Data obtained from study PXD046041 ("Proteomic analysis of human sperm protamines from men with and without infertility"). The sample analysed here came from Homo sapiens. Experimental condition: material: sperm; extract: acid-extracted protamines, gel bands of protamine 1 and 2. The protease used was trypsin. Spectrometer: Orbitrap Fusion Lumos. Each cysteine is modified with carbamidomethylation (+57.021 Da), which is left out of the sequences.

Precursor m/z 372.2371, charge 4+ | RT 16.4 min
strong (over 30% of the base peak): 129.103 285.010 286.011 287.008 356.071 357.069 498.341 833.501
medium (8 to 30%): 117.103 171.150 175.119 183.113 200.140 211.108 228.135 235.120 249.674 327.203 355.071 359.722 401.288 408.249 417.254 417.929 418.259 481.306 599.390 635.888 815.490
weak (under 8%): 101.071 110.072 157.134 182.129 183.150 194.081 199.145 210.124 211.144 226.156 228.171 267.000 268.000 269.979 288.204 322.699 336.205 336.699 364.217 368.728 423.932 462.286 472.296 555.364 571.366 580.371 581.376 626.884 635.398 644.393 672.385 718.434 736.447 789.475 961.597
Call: VVQVVKPHTPLIR
Certainty: 0.99
Runners-up: none found
Modified residues: none
Calculated monoisotopic mass: 1484.9191 Da
Bonds covered: 10 of 12
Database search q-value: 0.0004
Source protein: Alpha-ketoglutarate dehydrogenase component 4 (KGD4, P82909)
Taxon: Homo sapiens
Fragment annotation: 175.12 y1 | 288.20 y2 | 401.29 y3 | 498.34 y4 | 249.67 y4(2+) | 599.39 y5 | 736.45 y6 | 368.73 y6(2+) | 833.50 y7 | 417.25 y7(2+) | 961.60 y8 | 481.31 y8(2+) | 580.37 y10(2+) | 199.15 b2 | 327.20 b3 | 581.38 y5-H2O | 718.43 y6-H2O | 359.72 y6-H2O(2+) | 815.49 y7-H2O | 408.25 y7-H2O(2+) | 472.30 y8-H2O(2+) | 571.37 y10-H2O(2+) | 635.40 y11-H2O(2+) | 635.89 y11-NH3(2+) | 171.15 a2 | 462.29 internal VKPH | 101.07 immonium Q | 110.07 immonium H